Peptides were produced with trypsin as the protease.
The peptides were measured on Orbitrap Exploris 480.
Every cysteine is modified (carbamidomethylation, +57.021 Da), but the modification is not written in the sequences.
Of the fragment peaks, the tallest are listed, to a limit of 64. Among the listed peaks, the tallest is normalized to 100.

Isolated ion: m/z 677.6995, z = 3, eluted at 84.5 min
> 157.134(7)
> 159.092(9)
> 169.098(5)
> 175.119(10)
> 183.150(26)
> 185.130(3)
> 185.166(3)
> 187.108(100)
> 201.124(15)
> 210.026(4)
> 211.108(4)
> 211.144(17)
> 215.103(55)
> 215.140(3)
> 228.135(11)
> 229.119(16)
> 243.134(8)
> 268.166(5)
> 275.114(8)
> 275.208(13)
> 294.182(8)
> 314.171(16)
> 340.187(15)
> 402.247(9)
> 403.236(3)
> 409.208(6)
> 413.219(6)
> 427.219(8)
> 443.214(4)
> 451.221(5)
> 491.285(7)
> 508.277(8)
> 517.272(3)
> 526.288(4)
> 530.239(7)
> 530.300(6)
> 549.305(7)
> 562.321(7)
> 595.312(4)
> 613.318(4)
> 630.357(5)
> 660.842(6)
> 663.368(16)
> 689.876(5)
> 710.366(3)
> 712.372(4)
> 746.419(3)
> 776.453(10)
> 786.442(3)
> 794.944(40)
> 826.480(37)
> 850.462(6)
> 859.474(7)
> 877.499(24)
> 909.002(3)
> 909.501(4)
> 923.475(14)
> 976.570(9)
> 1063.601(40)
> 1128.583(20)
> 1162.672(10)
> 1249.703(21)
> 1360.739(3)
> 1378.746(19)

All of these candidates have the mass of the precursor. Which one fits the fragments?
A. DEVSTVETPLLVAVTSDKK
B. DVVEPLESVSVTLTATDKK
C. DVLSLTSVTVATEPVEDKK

Answer: B (DVVEPLESVSVTLTATDKK).

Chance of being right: 99%
Annotated peaks: 183.150 = internal PL-CO; 187.108 = a2+; 201.124 = internal VT; 211.108 = internal VE-H2O; 211.144 = internal PL; 215.103 = b2+; 215.140 = internal TL; 229.119 = internal VE; 243.134 = internal LE; 275.208 = y2+; 314.171 = b3+; 340.187 = internal EPL; 427.219 = internal PLES; 443.214 = b4+; 491.285 = y4+; 526.288 = internal PLESV; 562.321 = y5+; 613.318 = internal PLESVS; 663.368 = y6+; 689.876 = y13++; 746.419 = y14++; 776.453 = y7+; 794.944 = y15++; 850.462 = y16-H2O++; 859.474 = y16++; 877.499 = y8+; 909.002 = y17++; 909.501 = y17++ 13C; 976.570 = y9+; 1063.601 = y10+; 1162.672 = y11+; 1249.703 = y12+; 1360.739 = y13-H2O+; 1378.746 = y13+